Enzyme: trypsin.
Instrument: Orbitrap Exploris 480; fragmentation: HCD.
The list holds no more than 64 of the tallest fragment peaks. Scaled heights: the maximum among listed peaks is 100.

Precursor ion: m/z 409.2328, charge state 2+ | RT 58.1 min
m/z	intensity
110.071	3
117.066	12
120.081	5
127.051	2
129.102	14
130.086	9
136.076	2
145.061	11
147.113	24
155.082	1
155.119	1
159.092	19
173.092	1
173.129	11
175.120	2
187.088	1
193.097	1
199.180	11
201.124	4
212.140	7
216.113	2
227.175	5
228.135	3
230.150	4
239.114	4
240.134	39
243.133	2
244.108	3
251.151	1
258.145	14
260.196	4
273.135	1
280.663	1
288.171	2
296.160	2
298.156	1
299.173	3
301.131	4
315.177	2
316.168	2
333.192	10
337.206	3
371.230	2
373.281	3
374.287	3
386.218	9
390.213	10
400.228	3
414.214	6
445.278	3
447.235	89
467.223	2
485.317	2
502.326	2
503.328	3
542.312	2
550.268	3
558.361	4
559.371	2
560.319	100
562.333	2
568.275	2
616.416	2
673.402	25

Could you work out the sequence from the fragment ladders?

The neutral mass is 816.451 Da for the 2+ precursor at m/z 409.2328.

y series (read from the C-terminus; start 19.018, water plus a proton):
y1 147.113: +128.095 = K
y2 333.192: +186.079 = W
y3 390.213: +57.021 = G
y4 447.235: +57.022 = G
y5 560.319: +113.084 = L/I
y6 673.402: +113.083 = L/I
What is left from the last y ion to MH+: 144.06 = a gap that could be G + S

Start at 1.007 (a proton) and follow the b series from the N-terminus:
b2 145.061: +144.054 = a gap that could be G + S
b3 258.145: +113.084 = L/I
b4 371.230: +113.085 = L/I

Combined: {144.054}LLGGWK. These steps give only the mass of each gap. Leu and Ile weigh the same, so both are written L.

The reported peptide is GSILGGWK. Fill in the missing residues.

- GS: calculated 144.053, observed 144.054
The whole peptide comes to 816.449 Da, against 816.451 measured.

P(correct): 0.99
Labelled peaks: y1 147.113 | y2 333.192 | y3 390.213 | y4 447.235 | y5 560.319 | y5++ 280.663 | y6 673.402 | y6++ 337.206 | b2 145.061 | b3 258.145 | b4 371.230 | y1-H2O 129.102 | y1-NH3 130.086 | y2-NH3 316.168 | b2-H2O 127.051 | b3-H2O 240.134 | a2 117.066 | a3 230.150 | parent-H2O++ 400.228 | int(SI-CO) 173.129 | int(IL-CO) 199.180 | int(SI) 201.124 | int(GW-CO) 216.113 | int(IL) 227.175 | int(LGG) 228.135 | int(GW) 244.108 | int(GGW) 301.131 | int(LGGW) 414.214 | imm(W) 159.092